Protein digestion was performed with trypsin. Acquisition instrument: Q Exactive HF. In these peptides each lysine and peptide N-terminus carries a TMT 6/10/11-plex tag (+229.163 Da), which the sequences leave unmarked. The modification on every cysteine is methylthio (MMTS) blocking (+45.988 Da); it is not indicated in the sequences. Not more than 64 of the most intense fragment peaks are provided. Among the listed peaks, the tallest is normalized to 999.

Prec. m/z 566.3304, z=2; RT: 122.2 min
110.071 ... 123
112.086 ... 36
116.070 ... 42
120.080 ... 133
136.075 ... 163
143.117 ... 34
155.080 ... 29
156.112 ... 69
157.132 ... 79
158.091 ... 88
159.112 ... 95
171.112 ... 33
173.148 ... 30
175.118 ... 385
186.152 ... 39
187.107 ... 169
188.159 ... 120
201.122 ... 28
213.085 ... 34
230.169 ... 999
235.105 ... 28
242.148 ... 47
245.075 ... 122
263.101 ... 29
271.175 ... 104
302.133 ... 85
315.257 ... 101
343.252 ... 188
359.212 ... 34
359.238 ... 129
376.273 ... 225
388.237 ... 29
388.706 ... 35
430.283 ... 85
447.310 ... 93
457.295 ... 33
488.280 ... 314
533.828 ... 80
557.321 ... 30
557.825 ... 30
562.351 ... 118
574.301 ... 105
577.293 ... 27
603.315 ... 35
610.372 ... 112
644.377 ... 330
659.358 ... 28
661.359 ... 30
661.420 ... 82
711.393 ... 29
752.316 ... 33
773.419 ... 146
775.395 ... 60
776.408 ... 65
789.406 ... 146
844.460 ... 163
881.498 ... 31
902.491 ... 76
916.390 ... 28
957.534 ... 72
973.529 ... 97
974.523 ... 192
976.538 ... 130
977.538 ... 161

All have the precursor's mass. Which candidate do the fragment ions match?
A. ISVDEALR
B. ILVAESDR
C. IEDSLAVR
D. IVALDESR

Option A: ISVDEALR. How many b and y ions does each candidate match? 10 for A, 4 for B, 4 for C and 4 for D.

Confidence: 0.99
Assignments:
- imm. R-NH3, 112.086
- y1-NH3, 158.091
- y1, 175.118
- cleaved tag, 230.169
- y2-NH3, 271.175
- internal SVD, 302.133
- a1, 315.257
- b1, 343.252
- y3, 359.238
- b2, 430.283
- y4, 488.280
- prec-H2O²⁺, 557.321
- prec-H2O²⁺ 13C, 557.825
- b4, 644.377
- b5, 773.419
- y7, 789.406
- b6, 844.460
- b7, 957.534